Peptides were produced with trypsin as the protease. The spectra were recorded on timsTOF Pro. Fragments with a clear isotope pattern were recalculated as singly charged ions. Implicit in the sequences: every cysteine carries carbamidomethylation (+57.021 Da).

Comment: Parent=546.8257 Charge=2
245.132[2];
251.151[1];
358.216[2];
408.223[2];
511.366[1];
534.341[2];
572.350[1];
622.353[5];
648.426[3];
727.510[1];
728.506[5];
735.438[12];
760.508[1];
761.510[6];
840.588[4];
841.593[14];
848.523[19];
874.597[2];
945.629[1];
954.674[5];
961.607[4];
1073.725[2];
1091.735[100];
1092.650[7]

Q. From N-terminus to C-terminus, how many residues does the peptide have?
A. 9 residues.

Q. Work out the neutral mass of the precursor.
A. 1091.637 Da. Working: subtract the proton mass 1.00728 from the m/z, then multiply by 2.

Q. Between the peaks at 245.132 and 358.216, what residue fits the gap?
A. Spacing 113.084 -> leucine or isoleucine (L/I), residue mass 113.084.

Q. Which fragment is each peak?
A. 408.223 y4; 622.353 y5; 735.438 y6; 848.523 y7; 961.607 y8; 245.132 b2; 358.216 b3; 1092.650 precursor

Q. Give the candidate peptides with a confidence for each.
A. MLLLK[hydroxyisobutyryl]GFGK
How sure: high

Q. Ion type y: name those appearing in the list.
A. y4, y5, y6, y7 and y8.

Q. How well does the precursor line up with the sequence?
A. Compared with the calculated m/z (546.8279), the error amounts to -4.1 ppm.

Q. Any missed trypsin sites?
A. Count: 0.

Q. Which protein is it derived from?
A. Pyridoxine-5'-phosphate oxidase (Pnpo, Q91XF0), residues 96 to 104.